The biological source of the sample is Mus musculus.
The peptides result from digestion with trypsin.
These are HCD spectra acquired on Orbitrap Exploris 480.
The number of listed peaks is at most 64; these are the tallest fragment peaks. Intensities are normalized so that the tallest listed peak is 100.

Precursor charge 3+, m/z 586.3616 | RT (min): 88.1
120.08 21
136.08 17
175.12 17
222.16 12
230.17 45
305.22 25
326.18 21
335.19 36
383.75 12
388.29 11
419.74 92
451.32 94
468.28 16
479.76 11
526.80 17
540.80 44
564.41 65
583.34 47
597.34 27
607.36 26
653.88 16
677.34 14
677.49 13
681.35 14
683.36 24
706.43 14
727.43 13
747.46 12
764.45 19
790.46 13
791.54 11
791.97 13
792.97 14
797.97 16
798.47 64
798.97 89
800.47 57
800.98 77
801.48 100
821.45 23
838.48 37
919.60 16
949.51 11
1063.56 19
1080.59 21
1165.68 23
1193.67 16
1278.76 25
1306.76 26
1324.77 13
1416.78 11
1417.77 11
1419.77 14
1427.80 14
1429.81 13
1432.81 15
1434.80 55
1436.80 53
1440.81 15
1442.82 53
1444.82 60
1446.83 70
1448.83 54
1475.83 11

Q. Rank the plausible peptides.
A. [TMTpro]-YRVDQNLLK[TMTpro]
Confidence: very high, 99%
Could also be: nothing close

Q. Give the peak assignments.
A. y1 451.32, y2 564.41, y3 677.49, y4 791.54, y5 919.60, b1 468.28, b4 838.48, b4++ 419.74, b6 1080.59, b6++ 540.80, b7 1193.67, b7++ 597.34, b8 1306.76, b8++ 653.88, b2-NH3 607.36, b3-NH3 706.43, b4-NH3 821.45, b5-NH3 949.51, b6-NH3 1063.56, a7 1165.68, a8 1278.76, imm Y 136.08, tag ion 305.22

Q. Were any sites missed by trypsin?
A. 1 (after R2).

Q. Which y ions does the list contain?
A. y1, y2, y3, y4 and y5.

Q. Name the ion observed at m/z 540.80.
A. The peak at m/z 540.80 is assigned to b6++, which represents the first 6 residues (YRVDQN), charge 2+.